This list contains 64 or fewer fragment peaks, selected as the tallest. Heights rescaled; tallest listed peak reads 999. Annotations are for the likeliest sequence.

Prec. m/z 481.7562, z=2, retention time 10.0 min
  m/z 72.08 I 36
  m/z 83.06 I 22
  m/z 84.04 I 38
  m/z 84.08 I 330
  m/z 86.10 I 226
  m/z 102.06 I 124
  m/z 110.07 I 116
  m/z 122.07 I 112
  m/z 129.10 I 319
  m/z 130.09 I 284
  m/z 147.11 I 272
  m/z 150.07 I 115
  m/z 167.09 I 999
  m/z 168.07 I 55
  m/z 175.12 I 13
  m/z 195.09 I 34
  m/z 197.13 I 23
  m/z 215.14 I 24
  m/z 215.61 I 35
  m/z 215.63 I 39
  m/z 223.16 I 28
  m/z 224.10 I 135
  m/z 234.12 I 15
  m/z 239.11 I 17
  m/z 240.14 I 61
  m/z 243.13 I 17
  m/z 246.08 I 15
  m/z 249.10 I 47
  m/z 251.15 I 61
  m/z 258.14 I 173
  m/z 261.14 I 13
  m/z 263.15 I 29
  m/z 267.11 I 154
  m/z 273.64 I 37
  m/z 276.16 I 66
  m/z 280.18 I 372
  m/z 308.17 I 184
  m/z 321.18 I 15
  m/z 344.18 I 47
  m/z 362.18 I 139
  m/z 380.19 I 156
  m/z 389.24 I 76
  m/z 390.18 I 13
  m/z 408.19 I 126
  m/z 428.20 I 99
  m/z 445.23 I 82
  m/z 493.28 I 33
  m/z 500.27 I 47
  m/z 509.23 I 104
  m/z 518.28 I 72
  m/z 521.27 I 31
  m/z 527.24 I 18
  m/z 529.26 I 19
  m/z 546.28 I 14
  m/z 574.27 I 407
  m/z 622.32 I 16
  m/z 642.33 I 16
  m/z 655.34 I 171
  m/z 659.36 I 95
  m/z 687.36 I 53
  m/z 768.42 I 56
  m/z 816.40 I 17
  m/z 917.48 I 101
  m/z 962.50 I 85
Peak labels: 147.11 [y1] | 276.16 [y2] | 389.24 [y3] | 518.28 [y4] | 655.34 [y5] | 768.42 [y6] | 195.09 [b1] | 308.17 [b2] | 445.23 [b3] | 574.27 [b4] | 687.36 [b5] | 344.18 [b5++] | 816.40 [b6] | 129.10 [y1-H2O] | 130.09 [y1-NH3] | 258.14 [y2-H2O] | 500.27 [y4-H2O] | 167.09 [a1] | 280.18 [a2] | 546.28 [a4] | 659.36 [a5] | 962.50 [parent] | 215.14 [int. EL-CO] | 223.16 [int. IH-CO] | 239.11 [int. HE-CO] | 243.13 [int. EL] | 249.10 [int. HE-H2O] | 251.15 [int. IH] | 267.11 [int. HE] | 362.18 [int. IHE-H2O] | 380.19 [int. IHE] | 493.28 [int. IHEL] | 509.23 [int. HELE] | 84.04 [E-H2O immonium] | 84.08 [K-NH3 immonium] | 86.10 [L/I immonium] | 102.06 [E immonium] | 110.07 [H immonium]
Peptide: (cam)-HIHELEK (0.75) / H(cam)IHELEK (0.15)
The fragments leave the site open.
Neutral mass: 961.498 Da

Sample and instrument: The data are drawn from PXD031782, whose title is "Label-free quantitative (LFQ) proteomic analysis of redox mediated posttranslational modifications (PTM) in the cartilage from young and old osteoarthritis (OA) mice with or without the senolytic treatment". The biological material was derived from Mus musculus. The sample: strain: C57BL/6; material: knee joint cartilage; health: osteoarthritis (anterior cruciate ligament transection). Protease used: trypsin. Instrument = Q Exactive HF.